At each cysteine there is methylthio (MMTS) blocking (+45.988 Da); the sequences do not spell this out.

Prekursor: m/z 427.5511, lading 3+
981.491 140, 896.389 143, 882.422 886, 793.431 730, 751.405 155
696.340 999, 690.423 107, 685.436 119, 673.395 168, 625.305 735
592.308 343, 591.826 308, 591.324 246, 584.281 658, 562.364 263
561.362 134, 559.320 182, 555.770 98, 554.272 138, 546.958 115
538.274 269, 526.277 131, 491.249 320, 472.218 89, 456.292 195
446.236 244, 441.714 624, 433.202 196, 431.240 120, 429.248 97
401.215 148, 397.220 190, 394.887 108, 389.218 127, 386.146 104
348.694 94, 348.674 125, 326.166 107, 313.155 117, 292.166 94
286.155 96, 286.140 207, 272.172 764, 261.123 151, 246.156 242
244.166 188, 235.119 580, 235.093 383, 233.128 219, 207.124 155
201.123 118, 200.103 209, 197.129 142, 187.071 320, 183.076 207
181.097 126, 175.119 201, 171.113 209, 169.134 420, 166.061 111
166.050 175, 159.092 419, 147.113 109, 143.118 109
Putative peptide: IGEVWASHEPR
Estimated confidence: confident, 99%
Chemical formula: C57H85N17O17; Calculated monoisotopic mass: 1279.6309 Da; Mass error: +0.4 ppm; Matched intensity: 48%; Bonds covered: 10 of 10
What each peak is:
175.119: y1
272.172: y2
401.215: y3
538.274: y4
625.305: y5
313.155: y5++
696.340: y6
348.674: y6++
882.422: y7
441.714: y7++
981.491: y8
491.249: y8++
555.770: y9++
584.281: y10++
171.113: b2
433.202: y7-NH3++
143.118: a2
187.071: int(GE)
286.140: int(GEV)
286.155: int(VW)
472.218: int(GEVW)
159.092: W immonium

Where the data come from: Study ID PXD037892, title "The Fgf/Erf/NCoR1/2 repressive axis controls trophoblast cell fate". The specimen is from Mus musculus. Recorded for this sample: strain: TSGFP trophoblast stem cell line; material: trophoblast stem cells; genotype: Tbl1x-3xFlag overexpression; treatment: PD0325901; dose: 3 µM; extract: anti-FLAG co-immunoprecipitation of nuclear extract, on-bead digest; method: Orbitrap Fusion Lumos. The protease used was trypsin. Fragmentation was done with HCD.